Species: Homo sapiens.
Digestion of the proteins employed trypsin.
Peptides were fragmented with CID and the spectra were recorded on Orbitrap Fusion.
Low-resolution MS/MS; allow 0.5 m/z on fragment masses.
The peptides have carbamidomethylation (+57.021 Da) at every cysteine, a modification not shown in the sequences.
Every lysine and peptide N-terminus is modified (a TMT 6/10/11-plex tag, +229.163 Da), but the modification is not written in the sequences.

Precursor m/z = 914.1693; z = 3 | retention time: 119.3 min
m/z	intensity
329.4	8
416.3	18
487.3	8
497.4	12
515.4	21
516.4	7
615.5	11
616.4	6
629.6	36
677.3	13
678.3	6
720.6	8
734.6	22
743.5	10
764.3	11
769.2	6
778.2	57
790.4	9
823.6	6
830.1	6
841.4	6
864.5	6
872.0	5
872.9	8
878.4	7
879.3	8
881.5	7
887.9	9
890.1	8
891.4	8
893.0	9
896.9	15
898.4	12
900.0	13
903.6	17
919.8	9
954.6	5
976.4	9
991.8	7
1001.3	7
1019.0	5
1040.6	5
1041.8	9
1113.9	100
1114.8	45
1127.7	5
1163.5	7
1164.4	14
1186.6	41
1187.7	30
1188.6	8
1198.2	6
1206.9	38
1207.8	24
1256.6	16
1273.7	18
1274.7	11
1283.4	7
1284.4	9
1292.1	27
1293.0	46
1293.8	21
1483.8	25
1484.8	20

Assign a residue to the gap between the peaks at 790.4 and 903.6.
The spacing comes out at 113.2. That corresponds to leucine or isoleucine (L/I), residue mass 113.1.

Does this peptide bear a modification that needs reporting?
No modifications to list.

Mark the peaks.
- 677.3: y(6)
- 790.4: y(7) +L
- 903.6: y(8) +I
- 1186.6: y(11) +PGE
- 1273.7: y(12) +S
- 1483.8: y(14) +PL
- 1001.3: y(16)^2+ +CK
- 1113.9: y(18)^2+ +PQ
- 1206.9: y(20)^2+ +SV
- 329.4: b(1) +V
- 416.3: b(2) +S
- 515.4: b(3) +V
- 629.6: b(7)^2+
- 734.6: b(9)^2+ +PL
- 778.2: b(10)^2+ +S
- 919.8: b(13)^2+ +PGE
- 976.4: b(14)^2+ +I
- 1256.6: y(12)-NH3
- 497.4: b(3)-H2O
- 516.4: b(3) 13C
- 678.3: y(6) 13C
- 1187.7: y(11) 13C
- 1274.7: y(12) 13C
- 1484.8: y(14) 13C

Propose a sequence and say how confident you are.
* VSVPQCKPLSPGEILGCTSPR	high

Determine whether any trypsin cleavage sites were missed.
Missed cleavages: none.